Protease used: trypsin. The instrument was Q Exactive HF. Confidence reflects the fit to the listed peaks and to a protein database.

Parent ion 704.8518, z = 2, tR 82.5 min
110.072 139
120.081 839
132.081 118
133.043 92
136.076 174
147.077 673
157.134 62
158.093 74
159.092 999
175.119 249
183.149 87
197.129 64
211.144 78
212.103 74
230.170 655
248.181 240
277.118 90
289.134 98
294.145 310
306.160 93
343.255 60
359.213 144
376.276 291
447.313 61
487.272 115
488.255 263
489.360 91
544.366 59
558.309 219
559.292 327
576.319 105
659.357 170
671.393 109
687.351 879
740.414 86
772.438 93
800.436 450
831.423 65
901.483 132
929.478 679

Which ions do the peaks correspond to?
147.08,y1 +Q
294.15,y2 +F
359.21,b1 +[TMT6plex]-E
488.26,b2 +E
559.29,b3 +A
687.35,b4 +Q
800.44,b5 +L
929.48,b6 +E
277.12,y2-NH3
659.36,a4
772.44,a5
901.48,a6
120.08,Imm-F
159.09,Imm-W
230.17,intact tag

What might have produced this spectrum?
[TMT6plex]-EEAQLEWFQ, probability 0.99

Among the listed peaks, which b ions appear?
b1, b2, b3, b4, b5 and b6.